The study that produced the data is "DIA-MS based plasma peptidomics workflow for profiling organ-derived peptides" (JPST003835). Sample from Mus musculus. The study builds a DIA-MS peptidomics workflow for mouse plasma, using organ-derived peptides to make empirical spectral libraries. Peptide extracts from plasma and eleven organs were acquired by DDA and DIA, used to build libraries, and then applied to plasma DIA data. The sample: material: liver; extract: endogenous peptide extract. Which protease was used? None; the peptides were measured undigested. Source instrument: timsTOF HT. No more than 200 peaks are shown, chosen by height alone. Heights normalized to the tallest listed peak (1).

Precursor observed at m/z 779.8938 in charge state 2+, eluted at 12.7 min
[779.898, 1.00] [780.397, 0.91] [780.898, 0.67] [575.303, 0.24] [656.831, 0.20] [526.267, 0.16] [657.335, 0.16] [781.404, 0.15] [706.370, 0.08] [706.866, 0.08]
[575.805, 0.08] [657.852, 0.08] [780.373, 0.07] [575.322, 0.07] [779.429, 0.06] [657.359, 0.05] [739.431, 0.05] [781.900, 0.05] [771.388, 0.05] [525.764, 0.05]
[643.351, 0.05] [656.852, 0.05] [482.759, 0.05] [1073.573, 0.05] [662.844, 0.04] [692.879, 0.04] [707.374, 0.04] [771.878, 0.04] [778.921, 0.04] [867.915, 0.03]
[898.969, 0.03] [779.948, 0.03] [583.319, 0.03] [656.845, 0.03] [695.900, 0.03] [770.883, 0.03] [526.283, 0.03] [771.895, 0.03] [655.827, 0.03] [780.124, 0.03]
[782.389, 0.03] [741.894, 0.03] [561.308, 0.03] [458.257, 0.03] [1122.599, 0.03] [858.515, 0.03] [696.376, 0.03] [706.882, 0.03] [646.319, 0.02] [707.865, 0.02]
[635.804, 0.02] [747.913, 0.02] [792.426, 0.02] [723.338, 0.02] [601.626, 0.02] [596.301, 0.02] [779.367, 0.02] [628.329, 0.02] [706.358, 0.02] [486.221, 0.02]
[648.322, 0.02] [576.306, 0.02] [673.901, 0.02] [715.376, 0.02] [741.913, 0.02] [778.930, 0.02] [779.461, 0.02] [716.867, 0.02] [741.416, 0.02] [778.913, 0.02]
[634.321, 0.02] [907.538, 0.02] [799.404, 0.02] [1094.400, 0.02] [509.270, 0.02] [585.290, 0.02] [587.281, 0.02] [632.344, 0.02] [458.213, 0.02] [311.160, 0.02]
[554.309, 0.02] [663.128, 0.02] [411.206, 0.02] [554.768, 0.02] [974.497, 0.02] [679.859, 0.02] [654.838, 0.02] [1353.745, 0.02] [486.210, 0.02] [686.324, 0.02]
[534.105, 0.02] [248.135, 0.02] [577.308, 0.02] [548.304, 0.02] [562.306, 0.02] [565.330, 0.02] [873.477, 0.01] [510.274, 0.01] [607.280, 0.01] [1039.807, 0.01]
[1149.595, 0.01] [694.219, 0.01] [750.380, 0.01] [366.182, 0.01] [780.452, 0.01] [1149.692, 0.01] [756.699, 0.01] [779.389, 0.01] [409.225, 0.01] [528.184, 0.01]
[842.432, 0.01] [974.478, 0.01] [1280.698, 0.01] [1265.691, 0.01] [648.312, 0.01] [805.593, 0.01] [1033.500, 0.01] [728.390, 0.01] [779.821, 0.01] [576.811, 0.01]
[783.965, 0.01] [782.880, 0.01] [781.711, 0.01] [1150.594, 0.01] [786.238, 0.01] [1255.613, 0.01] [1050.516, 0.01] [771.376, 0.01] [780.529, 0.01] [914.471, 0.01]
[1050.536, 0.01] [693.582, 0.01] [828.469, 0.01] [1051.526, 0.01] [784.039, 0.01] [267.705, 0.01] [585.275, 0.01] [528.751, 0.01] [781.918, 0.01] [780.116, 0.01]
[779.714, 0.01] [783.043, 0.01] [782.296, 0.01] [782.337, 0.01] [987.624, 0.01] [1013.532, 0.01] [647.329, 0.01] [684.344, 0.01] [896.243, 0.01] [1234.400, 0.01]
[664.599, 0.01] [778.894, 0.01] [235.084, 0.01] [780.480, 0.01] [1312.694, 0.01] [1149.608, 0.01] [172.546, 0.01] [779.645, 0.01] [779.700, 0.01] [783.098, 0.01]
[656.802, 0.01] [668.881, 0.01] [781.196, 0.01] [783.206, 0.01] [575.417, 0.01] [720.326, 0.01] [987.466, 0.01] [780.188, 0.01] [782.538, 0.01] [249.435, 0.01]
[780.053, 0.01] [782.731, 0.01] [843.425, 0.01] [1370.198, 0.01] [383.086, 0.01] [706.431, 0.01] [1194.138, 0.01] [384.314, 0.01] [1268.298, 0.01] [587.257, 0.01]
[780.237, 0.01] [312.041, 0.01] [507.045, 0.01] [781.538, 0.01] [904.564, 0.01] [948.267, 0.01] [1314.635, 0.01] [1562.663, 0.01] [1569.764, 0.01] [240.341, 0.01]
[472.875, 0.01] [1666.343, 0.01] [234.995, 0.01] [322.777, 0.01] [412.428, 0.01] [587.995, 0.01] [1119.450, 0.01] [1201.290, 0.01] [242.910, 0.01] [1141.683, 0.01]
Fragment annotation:
509.270	y4
646.319	y5 +H
974.497	y8 +TRA
1073.573	y9 +V
662.844	y11^2 +NH
486.210	b4
585.275	b5 +V
686.324	b6 +T
842.432	b7 +R
1050.516	b9 +AH
525.764	b9^2
1149.595	b10 +V
575.303	b10^2
656.831	b11^2 +Y
706.370	b12^2 +V
1033.500	b9-17
648.322	b11-17^2
458.213	a4
770.883	parent-18^2
771.388	parent-17^2
779.898	parent^2
575.805	b10^2 13C
576.306	b10^2 13C2
576.811	b10^2 13C3
657.335	b11^2 13C
706.866	b12^2 13C
707.374	b12^2 13C2
771.895	parent-17^2 13C
1051.526	b9 13C
1150.594	b10 13C
Best match: SFNHVTRAHVYVE [firm]
Modified residues: none; Chemical formula: C70H103N21O20; Calculated monoisotopic mass: 1557.7688 Da; Precursor mass error: +2.7 ppm; Share of listed intensity explained: 34%; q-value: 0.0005; Source protein: Uricase (Uox, P25688); Protein positions: 101-113; Organism: Mus musculus; Measured neutral mass: 1557.773 Da; Order not fixed by the main ion series: S1-F2, N3-H4